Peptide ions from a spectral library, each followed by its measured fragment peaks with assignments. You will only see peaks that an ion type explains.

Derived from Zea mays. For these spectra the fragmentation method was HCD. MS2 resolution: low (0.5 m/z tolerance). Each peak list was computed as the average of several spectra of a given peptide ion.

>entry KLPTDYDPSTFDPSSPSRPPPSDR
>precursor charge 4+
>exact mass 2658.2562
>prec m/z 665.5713
     Ion m/z    rel_int %          ion
======================================
      640.63          100        y12++
      833.47           12          b7+
      698.10           12        y13++
      771.63           10        y14++
      175.16            9          y1+
      504.93            6         y9++
      668.42            6          y6+
      834.45            6      b7+ M+1
      865.64            5        y16++
      821.95            4        y15++
      136.00            4   immonium Y
      999.55            3      b9-H2O+
      914.23            3        y17++
     1100.58            3     b10-H2O+
     1118.60            2         b10+
      555.40            2          b5+
      669.44            2      y6+ M+1
      242.22            2          b2+
     1017.57            2          b9+
P(correct): 0.99